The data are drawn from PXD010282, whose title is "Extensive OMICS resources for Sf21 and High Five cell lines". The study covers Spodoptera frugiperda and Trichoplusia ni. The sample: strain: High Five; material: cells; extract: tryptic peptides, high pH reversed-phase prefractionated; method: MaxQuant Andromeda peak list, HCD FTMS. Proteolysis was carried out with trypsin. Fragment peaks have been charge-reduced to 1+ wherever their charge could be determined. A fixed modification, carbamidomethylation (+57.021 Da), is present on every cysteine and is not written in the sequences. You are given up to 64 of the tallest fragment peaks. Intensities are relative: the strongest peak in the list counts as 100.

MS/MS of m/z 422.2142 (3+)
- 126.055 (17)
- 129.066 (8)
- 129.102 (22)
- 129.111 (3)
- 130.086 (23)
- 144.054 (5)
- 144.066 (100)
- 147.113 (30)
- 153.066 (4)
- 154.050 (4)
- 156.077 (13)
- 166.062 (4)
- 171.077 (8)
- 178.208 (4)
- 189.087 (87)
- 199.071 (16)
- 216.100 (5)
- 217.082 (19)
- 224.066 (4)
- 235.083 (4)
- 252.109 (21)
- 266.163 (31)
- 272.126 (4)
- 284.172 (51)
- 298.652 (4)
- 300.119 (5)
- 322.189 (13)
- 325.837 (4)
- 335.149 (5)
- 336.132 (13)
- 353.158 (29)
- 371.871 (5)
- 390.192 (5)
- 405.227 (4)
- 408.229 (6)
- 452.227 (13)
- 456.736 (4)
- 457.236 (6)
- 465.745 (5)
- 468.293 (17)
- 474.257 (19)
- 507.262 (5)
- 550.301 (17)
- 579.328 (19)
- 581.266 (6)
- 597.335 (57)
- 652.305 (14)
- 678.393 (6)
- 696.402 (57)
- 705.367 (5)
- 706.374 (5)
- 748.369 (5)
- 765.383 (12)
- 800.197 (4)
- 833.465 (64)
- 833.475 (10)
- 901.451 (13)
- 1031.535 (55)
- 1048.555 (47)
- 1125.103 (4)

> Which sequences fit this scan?
DTTNHVEALHK
How sure: 99%

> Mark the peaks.
y1-H2O: 129.102
y1-NH3: 130.086
y1: 147.113
a2: 189.087
b2-H2O: 199.071
int(TN): 216.100
b2: 217.082
int(NH): 252.109
y2-H2O: 266.163
y2: 284.172
b3-H2O: 300.119
int(ALH): 322.189
int(TNH-H2O): 335.149
int(TNH): 353.158
y7-H2O²⁺: 408.229
int(TNHV): 452.227
y8-NH3²⁺: 465.745
y4: 468.293
y8²⁺: 474.257
y5-H2O: 579.328
y5: 597.335
y6-H2O: 678.393
y6: 696.402
y7: 833.465
y9-NH3: 1031.535
y9: 1048.555

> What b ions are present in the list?
b2.

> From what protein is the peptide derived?
Tudor domain-containing protein 7 (LOC113496904, A0A7E5VUS5, Trichoplusia ni), residues 843 to 853.

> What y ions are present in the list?
y1, y2, y4, y5, y6, y7, y8 and y9.

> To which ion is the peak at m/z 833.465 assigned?
The m/z 833.465 peak is y7, meaning the last 7 residues (HVEALHK), charge 1+.